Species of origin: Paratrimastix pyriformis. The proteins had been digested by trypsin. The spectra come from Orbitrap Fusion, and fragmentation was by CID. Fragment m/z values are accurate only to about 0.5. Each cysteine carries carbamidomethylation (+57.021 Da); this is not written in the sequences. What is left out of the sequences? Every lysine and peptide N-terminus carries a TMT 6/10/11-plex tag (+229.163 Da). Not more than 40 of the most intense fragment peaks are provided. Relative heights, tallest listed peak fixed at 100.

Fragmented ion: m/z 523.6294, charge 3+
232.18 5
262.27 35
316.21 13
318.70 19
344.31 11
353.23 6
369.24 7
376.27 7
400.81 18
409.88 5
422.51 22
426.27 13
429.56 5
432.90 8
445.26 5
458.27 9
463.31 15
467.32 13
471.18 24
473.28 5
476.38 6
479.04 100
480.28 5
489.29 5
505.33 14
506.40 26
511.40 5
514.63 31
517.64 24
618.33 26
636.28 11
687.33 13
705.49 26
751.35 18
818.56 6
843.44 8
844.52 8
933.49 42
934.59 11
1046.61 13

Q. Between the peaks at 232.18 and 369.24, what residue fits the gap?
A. With a residue mass of 137.06, histidine (H) matches the gap of 137.06.

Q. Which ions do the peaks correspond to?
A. y2 at 232.18; y3 at 369.24; y4 at 426.27; y5(2+) at 262.27; y6 at 636.28; y6(2+) at 318.70; y7 at 751.35; y7(2+) at 376.27; y8(2+) at 432.90; y9(2+) at 476.38; b3 at 471.18; b4 at 618.33; b5 at 705.49; b5(2+) at 353.23; b6 at 818.56; b6(2+) at 409.88; b7 at 933.49; b8 at 1046.61; y5-18 at 505.33; b5-18 at 687.33; b6-18(2+) at 400.81; b7-18(2+) at 458.27; b8-18(2+) at 514.63; b7(2+) or y9-18(2+) at 467.32; parent-18(3+) at 517.64; b7+i at 934.59

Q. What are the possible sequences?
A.
1) GALFSLDLPGHGR | 0.99

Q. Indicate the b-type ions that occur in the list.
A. b3, b4, b5, b6, b7 and b8.

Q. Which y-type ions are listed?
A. y2, y3, y4, y5, y6, y7, y8 and y9.

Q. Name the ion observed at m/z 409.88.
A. mz=409.88; ion=b6(2+); description=the first 6 residues (GALFSL), charge 2+